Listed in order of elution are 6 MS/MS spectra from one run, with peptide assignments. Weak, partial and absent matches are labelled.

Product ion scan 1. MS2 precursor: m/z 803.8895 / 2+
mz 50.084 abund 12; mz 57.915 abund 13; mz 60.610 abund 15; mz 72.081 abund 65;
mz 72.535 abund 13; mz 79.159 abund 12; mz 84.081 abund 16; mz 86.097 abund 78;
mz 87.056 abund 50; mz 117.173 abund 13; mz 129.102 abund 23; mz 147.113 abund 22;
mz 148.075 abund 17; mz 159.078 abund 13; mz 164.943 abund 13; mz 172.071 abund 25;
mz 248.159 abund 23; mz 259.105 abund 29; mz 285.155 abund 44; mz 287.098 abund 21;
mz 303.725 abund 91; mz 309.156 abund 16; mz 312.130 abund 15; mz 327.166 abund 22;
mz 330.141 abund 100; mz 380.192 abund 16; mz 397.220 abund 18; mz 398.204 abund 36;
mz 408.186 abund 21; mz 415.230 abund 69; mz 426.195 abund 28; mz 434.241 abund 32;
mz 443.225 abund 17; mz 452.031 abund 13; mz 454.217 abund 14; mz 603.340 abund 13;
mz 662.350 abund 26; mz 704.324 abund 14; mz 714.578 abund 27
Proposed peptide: ASNGIVSGSGDIDWTK [good, 90%]
Calculated monoisotopic mass: 1605.7635 Da
Precursor neutral mass: 1605.764 Da
Fragment matches:
mz 50.084 abund 12 ?; mz 57.915 abund 13 ?; mz 60.610 abund 15 ?; mz 72.081 abund 65 V immonium;
mz 72.535 abund 13 ?; mz 79.159 abund 12 ?; mz 84.081 abund 16 K-NH3 immonium; mz 86.097 abund 78 L/I immonium;
mz 87.056 abund 50 N immonium; mz 117.173 abund 13 ?; mz 129.102 abund 23 y_1-H2O; mz 147.113 abund 22 y_1;
mz 148.075 abund 17 ?; mz 159.078 abund 13 b_2; mz 164.943 abund 13 ?; mz 172.071 abund 25 ?;
mz 248.159 abund 23 y_2; mz 259.105 abund 29 internal SNG; mz 285.155 abund 44 internal NGI; mz 287.098 abund 21 ?;
mz 303.725 abund 91 ?; mz 309.156 abund 16 ?; mz 312.130 abund 15 b_4-H2O; mz 327.166 abund 22 ?;
mz 330.141 abund 100 b_4; mz 380.192 abund 16 ?; mz 397.220 abund 18 ?; mz 398.204 abund 36 ?;
mz 408.186 abund 21 ?; mz 415.230 abund 69 a_5; mz 426.195 abund 28 b_5-NH3; mz 434.241 abund 32 y_3;
mz 443.225 abund 17 b_5; mz 452.031 abund 13 ?; mz 454.217 abund 14 ?; mz 603.340 abund 13 ?;
mz 662.350 abund 26 y_5; mz 704.324 abund 14 ?; mz 714.578 abund 27 ?

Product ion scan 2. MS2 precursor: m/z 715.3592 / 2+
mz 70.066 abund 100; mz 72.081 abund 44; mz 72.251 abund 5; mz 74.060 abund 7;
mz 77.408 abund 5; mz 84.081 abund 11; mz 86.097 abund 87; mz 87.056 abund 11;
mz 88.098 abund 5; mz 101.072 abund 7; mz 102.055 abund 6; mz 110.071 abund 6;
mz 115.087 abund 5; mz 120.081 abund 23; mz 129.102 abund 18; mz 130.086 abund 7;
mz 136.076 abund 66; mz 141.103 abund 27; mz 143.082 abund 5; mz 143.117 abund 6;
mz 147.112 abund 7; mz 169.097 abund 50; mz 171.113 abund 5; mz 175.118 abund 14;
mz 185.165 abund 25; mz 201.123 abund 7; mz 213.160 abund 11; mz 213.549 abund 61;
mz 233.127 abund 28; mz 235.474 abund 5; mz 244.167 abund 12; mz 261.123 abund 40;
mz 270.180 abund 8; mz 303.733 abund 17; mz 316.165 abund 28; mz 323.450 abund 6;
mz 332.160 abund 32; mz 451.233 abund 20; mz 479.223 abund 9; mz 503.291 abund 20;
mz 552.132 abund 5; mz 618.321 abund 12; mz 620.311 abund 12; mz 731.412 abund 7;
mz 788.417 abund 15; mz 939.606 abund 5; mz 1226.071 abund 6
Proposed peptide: YPAFYGIDVQTR [firm, 99%]
Calculated monoisotopic mass: 1428.7038 Da
From protein: Amidophosphoribosyltransferase (purF, A0ABN9YYV0)
Precursor neutral mass: 1428.704 Da
Fragment matches:
mz 70.066 abund 100 P immonium; mz 72.081 abund 44 V immonium; mz 72.251 abund 5 ?; mz 74.060 abund 7 T immonium;
mz 77.408 abund 5 ?; mz 84.081 abund 11 ?; mz 86.097 abund 87 L/I immonium; mz 87.056 abund 11 ?;
mz 88.098 abund 5 ?; mz 101.072 abund 7 Q immonium; mz 102.055 abund 6 ?; mz 110.071 abund 6 ?;
mz 115.087 abund 5 ?; mz 120.081 abund 23 F immonium; mz 129.102 abund 18 ?; mz 130.086 abund 7 ?;
mz 136.076 abund 66 Y immonium; mz 141.103 abund 27 internal PA-CO; mz 143.082 abund 5 ?; mz 143.117 abund 6 internal GI-CO;
mz 147.112 abund 7 ?; mz 169.097 abund 50 internal PA; mz 171.113 abund 5 internal GI; mz 175.118 abund 14 y_1;
mz 185.165 abund 25 ?; mz 201.123 abund 7 ?; mz 213.160 abund 11 ?; mz 213.549 abund 61 ?;
mz 233.127 abund 28 a_2; mz 235.474 abund 5 ?; mz 244.167 abund 12 ?; mz 261.123 abund 40 b_2;
mz 270.180 abund 8 ?; mz 303.733 abund 17 ?; mz 316.165 abund 28 internal PAF; mz 323.450 abund 6 ?;
mz 332.160 abund 32 b_3; mz 451.233 abund 20 a_4; mz 479.223 abund 9 b_4; mz 503.291 abund 20 y_4;
mz 552.132 abund 5 ?; mz 618.321 abund 12 y_5; mz 620.311 abund 12 ?; mz 731.412 abund 7 y_6;
mz 788.417 abund 15 y_7; mz 939.606 abund 5 ?; mz 1226.071 abund 6 ?

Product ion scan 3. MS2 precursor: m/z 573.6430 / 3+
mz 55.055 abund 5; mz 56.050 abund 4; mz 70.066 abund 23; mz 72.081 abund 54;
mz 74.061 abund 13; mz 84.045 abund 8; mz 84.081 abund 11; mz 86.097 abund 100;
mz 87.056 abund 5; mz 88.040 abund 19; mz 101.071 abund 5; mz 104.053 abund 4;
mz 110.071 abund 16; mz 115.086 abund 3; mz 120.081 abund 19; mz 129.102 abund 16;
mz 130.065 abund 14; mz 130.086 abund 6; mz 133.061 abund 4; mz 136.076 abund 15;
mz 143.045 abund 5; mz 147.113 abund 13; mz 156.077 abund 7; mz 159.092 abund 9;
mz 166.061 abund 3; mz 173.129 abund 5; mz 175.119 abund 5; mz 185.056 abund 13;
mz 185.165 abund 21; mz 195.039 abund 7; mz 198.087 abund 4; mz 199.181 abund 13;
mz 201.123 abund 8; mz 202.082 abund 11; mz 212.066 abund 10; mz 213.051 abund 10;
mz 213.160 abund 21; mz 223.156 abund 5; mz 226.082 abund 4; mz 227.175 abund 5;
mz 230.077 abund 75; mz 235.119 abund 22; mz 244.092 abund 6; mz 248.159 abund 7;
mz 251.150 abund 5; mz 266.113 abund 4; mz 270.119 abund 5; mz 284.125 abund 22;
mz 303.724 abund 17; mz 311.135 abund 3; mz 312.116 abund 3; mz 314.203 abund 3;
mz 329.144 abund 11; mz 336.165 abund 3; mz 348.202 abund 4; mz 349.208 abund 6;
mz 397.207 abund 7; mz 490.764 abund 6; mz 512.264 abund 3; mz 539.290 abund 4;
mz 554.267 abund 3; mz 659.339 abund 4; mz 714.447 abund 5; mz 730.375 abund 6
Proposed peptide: DNVLVTPHIAFYTTK [firm, 98%]
Calculated monoisotopic mass: 1717.9039 Da
From protein: D-lactate dehydrogenase (FTRO_0060350, A0A3F3HFV6)
Precursor neutral mass: 1717.907 Da
Fragment matches:
mz 55.055 abund 5 ?; mz 56.050 abund 4 ?; mz 70.066 abund 23 P immonium; mz 72.081 abund 54 V immonium;
mz 74.061 abund 13 y_1^2; mz 84.045 abund 8 ?; mz 84.081 abund 11 K-NH3 immonium; mz 86.097 abund 100 L/I immonium;
mz 87.056 abund 5 N immonium; mz 88.040 abund 19 a_1; mz 101.071 abund 5 ?; mz 104.053 abund 4 ?;
mz 110.071 abund 16 H immonium; mz 115.086 abund 3 ?; mz 120.081 abund 19 F immonium; mz 129.102 abund 16 y_1-H2O;
mz 130.065 abund 14 ?; mz 130.086 abund 6 y_1-NH3; mz 133.061 abund 4 ?; mz 136.076 abund 15 Y immonium;
mz 143.045 abund 5 ?; mz 147.113 abund 13 y_1; mz 156.077 abund 7 ?; mz 159.092 abund 9 ?;
mz 166.061 abund 3 ?; mz 173.129 abund 5 internal VT-CO; mz 175.119 abund 5 ?; mz 185.056 abund 13 ?;
mz 185.165 abund 21 internal VL-CO; mz 195.039 abund 7 ?; mz 198.087 abund 4 ?; mz 199.181 abund 13 ?;
mz 201.123 abund 8 internal VT; mz 202.082 abund 11 a_2; mz 212.066 abund 10 b_2-H2O; mz 213.051 abund 10 b_2-NH3;
mz 213.160 abund 21 internal VL; mz 223.156 abund 5 internal HI-CO; mz 226.082 abund 4 ?; mz 227.175 abund 5 ?;
mz 230.077 abund 75 b_2; mz 235.119 abund 22 internal PH; mz 244.092 abund 6 ?; mz 248.159 abund 7 y_2;
mz 251.150 abund 5 internal HI; mz 266.113 abund 4 ?; mz 270.119 abund 5 ?; mz 284.125 abund 22 ?;
mz 303.724 abund 17 ?; mz 311.135 abund 3 b_3-H2O; mz 312.116 abund 3 b_3-NH3; mz 314.203 abund 3 ?;
mz 329.144 abund 11 b_3; mz 336.165 abund 3 internal TPH; mz 348.202 abund 4 internal PHI; mz 349.208 abund 6 y_3;
mz 397.207 abund 7 ?; mz 490.764 abund 6 y_8^2; mz 512.264 abund 3 y_4; mz 539.290 abund 4 y_9^2;
mz 554.267 abund 3 ?; mz 659.339 abund 4 y_5; mz 714.447 abund 5 ?; mz 730.375 abund 6 y_6

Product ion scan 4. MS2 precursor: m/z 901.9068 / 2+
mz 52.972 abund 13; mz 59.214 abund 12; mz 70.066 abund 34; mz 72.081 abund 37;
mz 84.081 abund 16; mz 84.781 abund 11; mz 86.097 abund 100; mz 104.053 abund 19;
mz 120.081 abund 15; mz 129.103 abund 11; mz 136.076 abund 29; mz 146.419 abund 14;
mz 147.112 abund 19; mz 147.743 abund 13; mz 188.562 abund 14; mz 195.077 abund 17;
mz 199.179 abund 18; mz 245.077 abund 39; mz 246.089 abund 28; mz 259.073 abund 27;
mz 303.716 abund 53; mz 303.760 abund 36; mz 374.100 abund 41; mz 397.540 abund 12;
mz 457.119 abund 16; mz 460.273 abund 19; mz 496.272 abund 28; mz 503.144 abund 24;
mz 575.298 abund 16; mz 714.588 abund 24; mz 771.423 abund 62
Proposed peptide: (-17.03)-QM(+15.99)DEDDSVLPVDALEK [good, 90%]
Calculated monoisotopic mass: 1801.7928 Da
From protein: DNA-directed RNA polymerase subunit beta (rpoB, A0A3F3HHE0)
Precursor neutral mass: 1801.799 Da
Fragment matches:
mz 52.972 abund 13 ?; mz 59.214 abund 12 ?; mz 70.066 abund 34 P immonium; mz 72.081 abund 37 V immonium;
mz 84.081 abund 16 K-NH3 immonium; mz 84.781 abund 11 ?; mz 86.097 abund 100 L/I immonium; mz 104.053 abund 19 M immonium;
mz 120.081 abund 15 ?; mz 129.103 abund 11 y_1-H2O; mz 136.076 abund 29 ?; mz 146.419 abund 14 ?;
mz 147.112 abund 19 y_1; mz 147.743 abund 13 ?; mz 188.562 abund 14 ?; mz 195.077 abund 17 b_2-CH4SO;
mz 199.179 abund 18 ?; mz 245.077 abund 39 internal DE; mz 246.089 abund 28 ?; mz 259.073 abund 27 b_2;
mz 303.716 abund 53 ?; mz 303.760 abund 36 ?; mz 374.100 abund 41 b_3; mz 397.540 abund 12 ?;
mz 457.119 abund 16 ?; mz 460.273 abund 19 y_4; mz 496.272 abund 28 internal PVDAL; mz 503.144 abund 24 b_4;
mz 575.298 abund 16 y_5; mz 714.588 abund 24 ?; mz 771.423 abund 62 y_7

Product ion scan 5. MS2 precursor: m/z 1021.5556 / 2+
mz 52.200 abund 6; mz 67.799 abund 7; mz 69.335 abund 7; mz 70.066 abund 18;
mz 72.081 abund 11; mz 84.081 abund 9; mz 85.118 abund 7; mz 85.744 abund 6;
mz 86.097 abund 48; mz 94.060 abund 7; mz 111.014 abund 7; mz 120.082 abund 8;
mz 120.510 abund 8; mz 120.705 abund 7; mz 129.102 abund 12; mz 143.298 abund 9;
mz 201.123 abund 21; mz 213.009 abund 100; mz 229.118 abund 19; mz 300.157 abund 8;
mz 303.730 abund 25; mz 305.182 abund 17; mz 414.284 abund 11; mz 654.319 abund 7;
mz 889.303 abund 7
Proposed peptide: DLADSGILQELNIELLGTK [tentative, 60%]; other [tentative, 40%]
Precursor neutral mass: 2041.097 Da
Fragment matches:
mz 52.200 abund 6 ?; mz 67.799 abund 7 ?; mz 69.335 abund 7 ?; mz 70.066 abund 18 ?;
mz 72.081 abund 11 ?; mz 84.081 abund 9 K-NH3 immonium; mz 85.118 abund 7 ?; mz 85.744 abund 6 ?;
mz 86.097 abund 48 L/I immonium; mz 94.060 abund 7 ?; mz 111.014 abund 7 ?; mz 120.082 abund 8 ?;
mz 120.510 abund 8 ?; mz 120.705 abund 7 ?; mz 129.102 abund 12 y_1-H2O; mz 143.298 abund 9 ?;
mz 201.123 abund 21 a_2; mz 213.009 abund 100 ?; mz 229.118 abund 19 b_2; mz 300.157 abund 8 b_3;
mz 303.730 abund 25 ?; mz 305.182 abund 17 y_3; mz 414.284 abund 11 ?; mz 654.319 abund 7 b_7-H2O;
mz 889.303 abund 7 ?

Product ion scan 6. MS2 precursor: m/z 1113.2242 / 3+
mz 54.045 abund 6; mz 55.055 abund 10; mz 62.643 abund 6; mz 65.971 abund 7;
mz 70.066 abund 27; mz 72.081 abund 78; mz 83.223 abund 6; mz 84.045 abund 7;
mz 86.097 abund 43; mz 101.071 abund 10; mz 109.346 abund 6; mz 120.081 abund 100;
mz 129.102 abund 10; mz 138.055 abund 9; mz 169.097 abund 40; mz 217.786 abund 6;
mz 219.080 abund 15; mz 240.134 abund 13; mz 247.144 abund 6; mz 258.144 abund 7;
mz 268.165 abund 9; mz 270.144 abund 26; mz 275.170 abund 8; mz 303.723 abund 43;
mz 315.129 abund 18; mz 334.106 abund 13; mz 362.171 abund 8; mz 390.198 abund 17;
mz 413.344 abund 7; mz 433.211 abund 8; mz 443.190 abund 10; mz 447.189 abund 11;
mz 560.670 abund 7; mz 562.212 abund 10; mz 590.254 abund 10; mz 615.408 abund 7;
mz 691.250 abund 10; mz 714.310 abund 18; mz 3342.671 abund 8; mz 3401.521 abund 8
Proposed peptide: M(+15.99)ADLDEIFQQADFVVSALPATPSTTGLIDQK [tentative, 60%]; other [tentative, 40%]
Precursor neutral mass: 3336.651 Da
Fragment matches:
mz 54.045 abund 6 ?; mz 55.055 abund 10 ?; mz 62.643 abund 6 ?; mz 65.971 abund 7 ?;
mz 70.066 abund 27 P immonium; mz 72.081 abund 78 V immonium; mz 83.223 abund 6 ?; mz 84.045 abund 7 E-H2O immonium;
mz 86.097 abund 43 L/I immonium; mz 101.071 abund 10 Q immonium; mz 109.346 abund 6 ?; mz 120.081 abund 100 F immonium;
mz 129.102 abund 10 y_1-H2O; mz 138.055 abund 9 ?; mz 169.097 abund 40 internal PA; mz 217.786 abund 6 ?;
mz 219.080 abund 15 b_2; mz 240.134 abund 13 ?; mz 247.144 abund 6 internal FV; mz 258.144 abund 7 y_2-NH3;
mz 268.165 abund 9 ?; mz 270.144 abund 26 internal PAT; mz 275.170 abund 8 y_2; mz 303.723 abund 43 ?;
mz 315.129 abund 18 internal QAD; mz 334.106 abund 13 b_3; mz 362.171 abund 8 internal DFV; mz 390.198 abund 17 y_3;
mz 413.344 abund 7 ?; mz 433.211 abund 8 ?; mz 443.190 abund 10 internal QQAD; mz 447.189 abund 11 b_4;
mz 560.670 abund 7 ?; mz 562.212 abund 10 b_5; mz 590.254 abund 10 ?; mz 615.408 abund 7 ?;
mz 691.250 abund 10 b_6; mz 714.310 abund 18 ?; mz 3342.671 abund 8 ?; mz 3401.521 abund 8 ?

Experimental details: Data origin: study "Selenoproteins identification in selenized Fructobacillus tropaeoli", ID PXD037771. Sample organism: Fructobacillus tropaeoli. Sample details: strain: CRL 2034; material: cell-free extract; medium: MRSf; time: 24 h growth; extract: size-exclusion chromatography selenium peak fraction, trypsin digest. Protease for the digest: trypsin. The instrument was Q Exactive HF, and the fragmentation method was HCD.